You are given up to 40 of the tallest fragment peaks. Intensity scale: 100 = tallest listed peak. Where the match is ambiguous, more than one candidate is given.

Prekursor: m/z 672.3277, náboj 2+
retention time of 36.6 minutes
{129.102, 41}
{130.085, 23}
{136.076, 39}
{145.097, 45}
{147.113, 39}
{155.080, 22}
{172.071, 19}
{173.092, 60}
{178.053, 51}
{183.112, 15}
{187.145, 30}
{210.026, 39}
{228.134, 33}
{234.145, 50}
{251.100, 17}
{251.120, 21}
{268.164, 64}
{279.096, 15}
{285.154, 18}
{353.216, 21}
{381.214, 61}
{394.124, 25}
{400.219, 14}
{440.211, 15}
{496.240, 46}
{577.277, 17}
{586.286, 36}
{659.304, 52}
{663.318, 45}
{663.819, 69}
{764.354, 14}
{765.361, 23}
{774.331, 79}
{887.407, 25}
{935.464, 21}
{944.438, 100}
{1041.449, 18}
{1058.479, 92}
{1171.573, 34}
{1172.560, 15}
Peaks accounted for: y1 +K at 147.113, y2 +S at 234.145, y3 +F at 381.214, y4 +D at 496.240, y5 +Y at 659.304, y6 +D at 774.331, y7 +L at 887.407, y8 +G at 944.438, y9 +N at 1058.479, y10 +L at 1171.573, y10²⁺ at 586.286, b2 +AT at 173.092, b4 +LN at 400.219, y1-H2O at 129.102, y1-NH3 at 130.085, y9-NH3 at 1041.449, y10-H2O²⁺ at 577.277, b2-H2O at 155.080, b3-H2O at 268.164, b5-NH3 at 440.211, a2 at 145.097, prec-H2O²⁺ at 663.318, prec-NH3²⁺ at 663.819, int(NG) at 172.071, int(LN) at 228.134, int(DY-CO) at 251.100, int(DY) at 279.096, int(LNG) at 285.154, int(DYD) at 394.124, Y immonium at 136.076
First choice: ATLNGLDYDFSK, very high
Bonds covered: 10 of 11 | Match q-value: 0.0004 | Source protein: MRH domain-containing protein (DDB_G0275195, Q553Z2) | Species: Dictyostelium discoideum | Measured neutral mass: 1342.641 Da

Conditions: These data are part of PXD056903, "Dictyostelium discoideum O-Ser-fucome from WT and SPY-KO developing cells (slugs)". Species: Dictyostelium discoideum. O-fucosylated proteins of Dictyostelium discoideum slugs were captured by immunoprecipitation with anti-O-Ser-fucose antibodies. Wild-type AX3 was compared with a spy knockout lacking the O-fucosyltransferase, using three biological replicates with three technical replicates each. Conditions of this sample: strain: AX3; genotype: wild type; treatment: immunoprecipitation with anti-O-Ser-fucose antibody; extract: anti-FOS immunoprecipitate. The sample was digested using trypsin. Note that the data were acquired on Q Exactive Plus with HCD fragmentation.